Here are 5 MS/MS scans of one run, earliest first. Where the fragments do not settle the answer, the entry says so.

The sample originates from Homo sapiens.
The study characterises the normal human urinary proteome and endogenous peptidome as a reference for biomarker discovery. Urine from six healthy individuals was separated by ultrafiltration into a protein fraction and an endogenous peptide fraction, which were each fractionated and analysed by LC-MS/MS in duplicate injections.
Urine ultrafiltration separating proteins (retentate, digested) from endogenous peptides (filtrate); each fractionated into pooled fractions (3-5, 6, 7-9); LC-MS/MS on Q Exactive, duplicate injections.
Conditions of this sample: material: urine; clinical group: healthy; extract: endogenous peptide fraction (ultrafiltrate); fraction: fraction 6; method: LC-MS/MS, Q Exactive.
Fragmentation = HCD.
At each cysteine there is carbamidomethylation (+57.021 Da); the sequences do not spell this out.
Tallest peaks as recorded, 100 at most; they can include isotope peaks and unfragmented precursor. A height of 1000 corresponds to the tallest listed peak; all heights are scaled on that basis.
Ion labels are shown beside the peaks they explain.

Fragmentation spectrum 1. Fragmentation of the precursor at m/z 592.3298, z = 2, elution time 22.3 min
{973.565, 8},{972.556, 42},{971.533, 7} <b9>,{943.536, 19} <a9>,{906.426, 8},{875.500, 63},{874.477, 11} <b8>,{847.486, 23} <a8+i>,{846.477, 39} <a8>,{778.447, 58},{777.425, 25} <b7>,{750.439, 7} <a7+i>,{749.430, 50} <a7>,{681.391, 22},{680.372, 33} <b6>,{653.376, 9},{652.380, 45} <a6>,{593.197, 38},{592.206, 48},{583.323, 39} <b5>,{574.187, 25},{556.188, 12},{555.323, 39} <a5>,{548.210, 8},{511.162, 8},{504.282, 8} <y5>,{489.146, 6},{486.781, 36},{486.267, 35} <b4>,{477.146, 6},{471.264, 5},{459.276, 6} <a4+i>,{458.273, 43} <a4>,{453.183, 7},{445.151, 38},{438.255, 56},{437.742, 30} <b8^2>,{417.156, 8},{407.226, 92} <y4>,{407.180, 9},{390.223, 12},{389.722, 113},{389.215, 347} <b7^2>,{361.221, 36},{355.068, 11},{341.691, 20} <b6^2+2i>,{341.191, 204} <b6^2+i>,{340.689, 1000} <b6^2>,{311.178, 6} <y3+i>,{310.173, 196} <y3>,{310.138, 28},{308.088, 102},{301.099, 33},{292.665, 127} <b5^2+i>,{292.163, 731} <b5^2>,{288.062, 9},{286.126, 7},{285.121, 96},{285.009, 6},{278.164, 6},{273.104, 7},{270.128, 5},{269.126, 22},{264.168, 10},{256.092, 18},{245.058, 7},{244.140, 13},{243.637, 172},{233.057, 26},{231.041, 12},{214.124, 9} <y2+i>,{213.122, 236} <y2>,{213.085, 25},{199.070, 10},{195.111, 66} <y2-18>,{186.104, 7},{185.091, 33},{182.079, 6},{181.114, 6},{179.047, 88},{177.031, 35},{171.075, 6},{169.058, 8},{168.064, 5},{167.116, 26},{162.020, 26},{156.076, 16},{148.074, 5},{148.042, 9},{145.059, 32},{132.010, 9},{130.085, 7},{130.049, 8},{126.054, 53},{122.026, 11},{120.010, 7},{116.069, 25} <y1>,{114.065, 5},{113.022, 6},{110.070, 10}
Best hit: RTDLPPPPPPP, 0.60; else PPPPPPPPPPPP, 0.25
The fragments do not clearly separate these candidates.

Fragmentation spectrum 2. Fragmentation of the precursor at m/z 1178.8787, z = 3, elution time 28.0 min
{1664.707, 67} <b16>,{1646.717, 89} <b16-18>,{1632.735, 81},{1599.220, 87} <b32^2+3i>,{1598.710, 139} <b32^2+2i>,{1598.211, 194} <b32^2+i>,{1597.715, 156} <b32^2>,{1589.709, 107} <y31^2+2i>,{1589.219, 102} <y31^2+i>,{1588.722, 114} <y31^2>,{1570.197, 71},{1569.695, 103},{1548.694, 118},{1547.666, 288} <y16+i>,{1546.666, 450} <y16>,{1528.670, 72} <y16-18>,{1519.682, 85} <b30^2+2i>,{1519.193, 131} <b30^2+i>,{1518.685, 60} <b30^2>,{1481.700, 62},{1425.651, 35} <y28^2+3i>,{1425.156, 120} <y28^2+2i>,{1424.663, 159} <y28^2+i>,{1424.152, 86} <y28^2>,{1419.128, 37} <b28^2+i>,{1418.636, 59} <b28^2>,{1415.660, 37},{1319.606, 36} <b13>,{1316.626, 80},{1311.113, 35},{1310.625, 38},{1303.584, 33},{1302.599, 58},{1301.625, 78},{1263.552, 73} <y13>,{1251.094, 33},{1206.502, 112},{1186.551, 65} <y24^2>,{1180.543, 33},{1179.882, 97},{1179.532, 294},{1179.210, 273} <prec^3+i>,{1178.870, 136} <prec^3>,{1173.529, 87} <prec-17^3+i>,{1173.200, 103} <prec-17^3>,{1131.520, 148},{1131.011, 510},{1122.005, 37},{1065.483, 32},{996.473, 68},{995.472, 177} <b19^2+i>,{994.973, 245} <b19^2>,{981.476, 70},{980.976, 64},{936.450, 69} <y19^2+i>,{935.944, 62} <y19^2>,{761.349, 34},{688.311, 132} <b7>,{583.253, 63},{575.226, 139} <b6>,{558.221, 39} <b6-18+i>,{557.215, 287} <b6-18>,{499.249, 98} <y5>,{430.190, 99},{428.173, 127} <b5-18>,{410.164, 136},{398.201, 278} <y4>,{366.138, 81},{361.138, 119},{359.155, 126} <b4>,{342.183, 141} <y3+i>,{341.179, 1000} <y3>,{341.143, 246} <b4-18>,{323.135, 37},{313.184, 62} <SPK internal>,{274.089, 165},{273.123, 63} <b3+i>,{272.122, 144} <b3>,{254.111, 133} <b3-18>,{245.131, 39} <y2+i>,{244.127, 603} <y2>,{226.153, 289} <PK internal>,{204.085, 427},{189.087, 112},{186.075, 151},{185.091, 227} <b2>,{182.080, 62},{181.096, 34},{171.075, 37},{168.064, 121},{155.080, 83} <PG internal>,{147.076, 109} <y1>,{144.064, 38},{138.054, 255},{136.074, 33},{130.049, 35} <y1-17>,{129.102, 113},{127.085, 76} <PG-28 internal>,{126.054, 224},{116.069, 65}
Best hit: [Acetyl]-AASSSEISEMKGVEESPKVPGEGPGHSEAETGPPQ, 0.99

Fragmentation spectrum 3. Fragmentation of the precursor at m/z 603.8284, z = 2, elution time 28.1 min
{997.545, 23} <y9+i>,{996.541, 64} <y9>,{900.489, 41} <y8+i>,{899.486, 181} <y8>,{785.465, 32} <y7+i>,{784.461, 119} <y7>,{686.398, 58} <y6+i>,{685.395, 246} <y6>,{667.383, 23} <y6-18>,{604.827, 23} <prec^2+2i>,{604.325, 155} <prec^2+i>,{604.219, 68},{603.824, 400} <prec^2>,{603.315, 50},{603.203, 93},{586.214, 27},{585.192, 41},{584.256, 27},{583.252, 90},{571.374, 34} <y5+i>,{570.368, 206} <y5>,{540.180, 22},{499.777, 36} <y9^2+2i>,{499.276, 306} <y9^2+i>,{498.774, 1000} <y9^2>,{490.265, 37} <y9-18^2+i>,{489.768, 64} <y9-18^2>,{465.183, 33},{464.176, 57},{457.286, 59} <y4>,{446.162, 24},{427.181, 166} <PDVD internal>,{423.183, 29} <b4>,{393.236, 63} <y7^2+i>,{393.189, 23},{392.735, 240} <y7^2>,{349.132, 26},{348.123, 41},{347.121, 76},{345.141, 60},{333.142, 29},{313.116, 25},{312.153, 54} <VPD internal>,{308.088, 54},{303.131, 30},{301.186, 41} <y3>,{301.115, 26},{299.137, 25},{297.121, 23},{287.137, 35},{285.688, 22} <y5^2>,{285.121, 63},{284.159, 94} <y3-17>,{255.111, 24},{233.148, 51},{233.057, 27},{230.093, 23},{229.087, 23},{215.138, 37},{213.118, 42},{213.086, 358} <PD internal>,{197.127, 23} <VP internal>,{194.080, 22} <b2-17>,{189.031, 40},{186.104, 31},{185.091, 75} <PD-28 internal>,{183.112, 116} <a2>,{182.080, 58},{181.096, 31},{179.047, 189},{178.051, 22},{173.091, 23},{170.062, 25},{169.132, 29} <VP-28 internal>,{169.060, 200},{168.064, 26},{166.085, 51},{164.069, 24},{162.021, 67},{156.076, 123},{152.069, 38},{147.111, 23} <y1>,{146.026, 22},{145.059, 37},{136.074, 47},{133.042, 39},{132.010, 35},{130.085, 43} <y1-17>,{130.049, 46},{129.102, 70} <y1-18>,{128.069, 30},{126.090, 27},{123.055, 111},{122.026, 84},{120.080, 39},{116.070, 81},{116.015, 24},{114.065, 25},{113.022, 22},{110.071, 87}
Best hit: [Gln->pyro-Glu]-QVPDVDIRGPK, 0.99

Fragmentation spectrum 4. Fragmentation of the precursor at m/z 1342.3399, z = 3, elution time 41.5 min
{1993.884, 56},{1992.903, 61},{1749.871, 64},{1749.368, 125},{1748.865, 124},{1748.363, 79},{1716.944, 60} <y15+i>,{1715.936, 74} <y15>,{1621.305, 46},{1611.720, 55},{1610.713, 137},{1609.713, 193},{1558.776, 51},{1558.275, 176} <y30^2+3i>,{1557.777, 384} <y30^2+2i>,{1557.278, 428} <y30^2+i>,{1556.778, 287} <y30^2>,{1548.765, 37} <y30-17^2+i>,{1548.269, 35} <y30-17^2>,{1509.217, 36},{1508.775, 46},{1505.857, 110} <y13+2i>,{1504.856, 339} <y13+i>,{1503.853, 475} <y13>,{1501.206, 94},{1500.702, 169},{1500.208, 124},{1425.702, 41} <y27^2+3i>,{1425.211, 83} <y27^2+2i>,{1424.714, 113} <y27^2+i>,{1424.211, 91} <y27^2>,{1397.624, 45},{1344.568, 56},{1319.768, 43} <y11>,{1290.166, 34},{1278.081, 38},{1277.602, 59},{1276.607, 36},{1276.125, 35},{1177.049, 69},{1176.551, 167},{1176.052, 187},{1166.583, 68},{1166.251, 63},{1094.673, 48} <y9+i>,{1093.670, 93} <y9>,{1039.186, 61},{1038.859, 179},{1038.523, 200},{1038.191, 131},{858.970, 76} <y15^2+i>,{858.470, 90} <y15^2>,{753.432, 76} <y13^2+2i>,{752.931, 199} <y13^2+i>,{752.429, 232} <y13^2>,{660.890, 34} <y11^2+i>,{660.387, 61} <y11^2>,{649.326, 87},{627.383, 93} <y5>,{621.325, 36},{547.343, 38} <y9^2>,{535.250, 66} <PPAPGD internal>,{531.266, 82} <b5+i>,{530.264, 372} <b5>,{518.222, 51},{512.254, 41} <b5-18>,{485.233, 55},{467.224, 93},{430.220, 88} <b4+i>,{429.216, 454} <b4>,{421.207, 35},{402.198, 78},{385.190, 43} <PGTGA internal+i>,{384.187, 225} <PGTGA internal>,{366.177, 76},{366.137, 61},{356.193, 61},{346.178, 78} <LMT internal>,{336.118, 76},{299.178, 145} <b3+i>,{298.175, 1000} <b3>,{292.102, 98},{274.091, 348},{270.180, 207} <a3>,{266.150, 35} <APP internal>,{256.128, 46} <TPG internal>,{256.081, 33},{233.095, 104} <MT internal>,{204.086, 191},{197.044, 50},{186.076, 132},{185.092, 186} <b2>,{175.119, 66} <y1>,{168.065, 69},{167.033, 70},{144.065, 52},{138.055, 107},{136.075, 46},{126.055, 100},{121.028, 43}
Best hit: [Acetyl]-AALMTPGTGAPPAPGDFSGEGSQGLPDPSPEPKQLPELIR, 0.90

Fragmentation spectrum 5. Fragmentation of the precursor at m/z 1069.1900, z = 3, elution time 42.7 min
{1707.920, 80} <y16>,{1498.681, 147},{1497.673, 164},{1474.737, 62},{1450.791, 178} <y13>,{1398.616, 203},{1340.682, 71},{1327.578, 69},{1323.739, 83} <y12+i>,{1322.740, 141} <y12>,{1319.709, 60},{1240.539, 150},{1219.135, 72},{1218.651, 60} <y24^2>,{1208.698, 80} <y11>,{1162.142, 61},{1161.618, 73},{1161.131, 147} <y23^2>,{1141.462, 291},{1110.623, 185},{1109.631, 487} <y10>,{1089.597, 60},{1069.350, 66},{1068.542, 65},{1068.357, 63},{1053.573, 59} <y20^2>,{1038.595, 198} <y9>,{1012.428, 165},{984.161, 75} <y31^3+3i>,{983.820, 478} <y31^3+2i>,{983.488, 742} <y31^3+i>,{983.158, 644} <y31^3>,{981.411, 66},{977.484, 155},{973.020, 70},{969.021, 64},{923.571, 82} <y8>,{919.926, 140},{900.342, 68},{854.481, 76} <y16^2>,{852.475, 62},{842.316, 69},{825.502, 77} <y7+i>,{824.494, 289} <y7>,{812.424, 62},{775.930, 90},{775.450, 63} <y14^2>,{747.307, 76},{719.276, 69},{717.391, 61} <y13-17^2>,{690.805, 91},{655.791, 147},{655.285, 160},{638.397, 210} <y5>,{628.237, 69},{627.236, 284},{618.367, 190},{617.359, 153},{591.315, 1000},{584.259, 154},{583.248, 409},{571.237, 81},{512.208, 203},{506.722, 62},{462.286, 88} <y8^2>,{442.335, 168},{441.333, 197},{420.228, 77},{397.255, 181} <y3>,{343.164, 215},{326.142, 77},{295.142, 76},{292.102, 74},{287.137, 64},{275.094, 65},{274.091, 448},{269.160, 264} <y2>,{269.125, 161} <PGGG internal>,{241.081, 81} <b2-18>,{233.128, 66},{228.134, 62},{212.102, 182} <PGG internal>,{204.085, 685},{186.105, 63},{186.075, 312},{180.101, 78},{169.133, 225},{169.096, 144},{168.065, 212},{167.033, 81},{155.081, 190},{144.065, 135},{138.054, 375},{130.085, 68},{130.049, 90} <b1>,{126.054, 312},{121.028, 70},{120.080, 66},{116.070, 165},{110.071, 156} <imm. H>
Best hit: [Acetyl]-SEPGGGGGEDGSAGLEVSAVQNVADVSVLQKHL, 0.99